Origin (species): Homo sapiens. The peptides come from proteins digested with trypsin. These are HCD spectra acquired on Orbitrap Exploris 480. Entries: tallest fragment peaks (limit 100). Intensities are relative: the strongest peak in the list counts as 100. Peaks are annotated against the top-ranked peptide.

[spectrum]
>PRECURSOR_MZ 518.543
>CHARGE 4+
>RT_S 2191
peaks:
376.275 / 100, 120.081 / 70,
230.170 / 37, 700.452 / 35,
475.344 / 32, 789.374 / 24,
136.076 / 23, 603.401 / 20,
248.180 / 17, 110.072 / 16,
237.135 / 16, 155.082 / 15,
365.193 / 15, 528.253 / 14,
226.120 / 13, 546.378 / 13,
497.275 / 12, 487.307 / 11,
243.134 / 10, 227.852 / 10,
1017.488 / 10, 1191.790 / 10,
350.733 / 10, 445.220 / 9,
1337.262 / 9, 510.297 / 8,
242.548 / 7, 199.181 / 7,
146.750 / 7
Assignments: 376.275 = y1 | 475.344 = y2 | 546.378 = y3 | 603.401 = y4 | 700.452 = y5 | 350.733 = y5++ | 237.135 = b2 | 365.193 = b3 | 528.253 = b4 | 789.374 = b6 | 1017.488 = b8 | 155.082 = internal-PG | 226.120 = internal-QP | 243.134 = internal-EL | 110.072 = Imm-H | 120.081 = Imm-F | 136.076 = Imm-Y | 230.170 = tag ion
Candidate peptides:
1) VHQYFNVELIQPGAVK[+229.1629], 0.99
PTMs: a TMT 6/10/11-plex tag on K16; Chemical formula: C94[13C]4H152N23[15N]O25; Monoisotopic mass: 2070.1465 Da; Matched intensity: 81%; From protein: Complement C3 (C3, P01024); Residues: 1463-1478; Species: Homo sapiens; Precursor neutral mass: 2070.143 Da; Order not fixed by the main ion series: V1-H2, F5-N6, V7-E8, L9-Q11